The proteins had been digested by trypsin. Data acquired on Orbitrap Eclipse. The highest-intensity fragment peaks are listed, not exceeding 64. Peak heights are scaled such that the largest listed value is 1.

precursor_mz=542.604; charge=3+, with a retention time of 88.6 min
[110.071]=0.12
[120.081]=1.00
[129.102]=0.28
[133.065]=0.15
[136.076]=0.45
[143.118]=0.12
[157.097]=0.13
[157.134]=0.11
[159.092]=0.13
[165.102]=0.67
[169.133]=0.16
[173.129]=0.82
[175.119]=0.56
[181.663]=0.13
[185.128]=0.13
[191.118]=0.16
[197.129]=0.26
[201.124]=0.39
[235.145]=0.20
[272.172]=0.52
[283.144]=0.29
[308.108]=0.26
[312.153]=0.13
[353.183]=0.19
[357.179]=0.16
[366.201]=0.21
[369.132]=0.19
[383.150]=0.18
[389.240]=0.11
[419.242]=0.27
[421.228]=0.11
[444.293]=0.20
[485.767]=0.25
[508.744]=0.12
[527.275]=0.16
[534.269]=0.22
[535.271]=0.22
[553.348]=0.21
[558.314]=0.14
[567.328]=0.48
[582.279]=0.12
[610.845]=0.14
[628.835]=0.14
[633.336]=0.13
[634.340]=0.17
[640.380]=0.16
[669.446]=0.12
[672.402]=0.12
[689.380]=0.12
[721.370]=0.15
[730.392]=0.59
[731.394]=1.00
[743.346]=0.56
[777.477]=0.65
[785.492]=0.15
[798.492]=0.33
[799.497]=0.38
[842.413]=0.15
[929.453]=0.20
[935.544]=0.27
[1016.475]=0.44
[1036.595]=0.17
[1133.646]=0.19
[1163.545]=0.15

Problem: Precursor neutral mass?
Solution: Take the m/z, subtract 1.00728, multiply what remains by 3, and you get 1624.790 Da.

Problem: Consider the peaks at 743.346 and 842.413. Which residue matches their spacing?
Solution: Here the gap is 99.067, a match for valine (V) with its residue mass of 99.068.

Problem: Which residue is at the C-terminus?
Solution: R = arginine.

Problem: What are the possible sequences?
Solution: SLVYFSSVSENTHR (99%)

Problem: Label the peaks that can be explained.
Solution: 110.071 (immonium H), 120.081 (immonium F), 136.076 (immonium Y), 173.129 (a2), 175.119 (y1), 201.124 (b2), 508.744 (y9++), 527.275 (y4), 582.279 (y10++), 743.346 (y6), 842.413 (y7), 929.453 (y8), 1016.475 (y9), 1163.545 (y10)
Probable second peptide in the scan: FC[Carbamidomethyl]PSPTGTPHVGLVR (3+, m/z 542.28): 308.108 (b2), 444.293 (y4), 777.477 (y7), 935.544 (y9), 1036.595 (y10), 1133.646 (y11)